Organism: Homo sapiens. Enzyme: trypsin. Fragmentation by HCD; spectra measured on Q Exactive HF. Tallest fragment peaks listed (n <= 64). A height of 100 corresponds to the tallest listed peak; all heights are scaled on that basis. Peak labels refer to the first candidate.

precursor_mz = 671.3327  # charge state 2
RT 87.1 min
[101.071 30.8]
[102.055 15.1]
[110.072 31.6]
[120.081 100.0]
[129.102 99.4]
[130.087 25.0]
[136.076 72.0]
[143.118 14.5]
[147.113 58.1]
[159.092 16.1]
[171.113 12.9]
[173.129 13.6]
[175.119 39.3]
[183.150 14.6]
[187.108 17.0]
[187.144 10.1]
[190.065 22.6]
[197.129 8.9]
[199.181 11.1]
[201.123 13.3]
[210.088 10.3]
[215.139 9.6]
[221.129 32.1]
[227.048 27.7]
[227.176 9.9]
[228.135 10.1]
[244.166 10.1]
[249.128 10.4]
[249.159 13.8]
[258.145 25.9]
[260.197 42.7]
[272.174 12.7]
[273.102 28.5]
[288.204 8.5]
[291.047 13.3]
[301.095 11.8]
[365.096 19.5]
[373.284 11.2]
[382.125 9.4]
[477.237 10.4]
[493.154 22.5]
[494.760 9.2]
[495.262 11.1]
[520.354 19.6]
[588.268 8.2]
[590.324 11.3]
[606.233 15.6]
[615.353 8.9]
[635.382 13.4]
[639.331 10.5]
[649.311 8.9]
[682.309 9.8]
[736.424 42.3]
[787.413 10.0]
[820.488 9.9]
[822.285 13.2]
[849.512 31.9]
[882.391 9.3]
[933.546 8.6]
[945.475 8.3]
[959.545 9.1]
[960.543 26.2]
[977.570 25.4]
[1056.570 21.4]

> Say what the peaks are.
147.113 is y1 +K | 260.197 is y2 +L | 373.284 is y3 +I | 520.354 is y4 +F | 635.382 is y5 +D | 736.424 is y6 +T | 849.512 is y7 +L | 977.570 is y8 +Q | 365.096 is b2 +(cam)-C(cam)M(ox) | 493.154 is b3 +Q | 606.233 is b4 +L | 129.102 is y1-H2O | 130.087 is y1-NH3 | 959.545 is y8-H2O | 960.543 is y8-NH3 | 190.065 is a1 | 639.331 is prec-CH4SO++ | 477.237 is internal LTDF | 101.071 is imm(Q) | 120.081 is imm(F)

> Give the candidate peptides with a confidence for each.
(cam)-C(cam)M(ox)QLTDFILK
Probability: 90%

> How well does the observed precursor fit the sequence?
Taking 671.3307 as the calculated m/z, the error equals +3.0 ppm.

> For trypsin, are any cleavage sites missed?
No missed sites.

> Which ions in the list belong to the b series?
b2, b3 and b4.

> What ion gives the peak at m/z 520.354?
The identity of the m/z 520.354 peak is y4: the last 4 residues (FILK), charge 1+.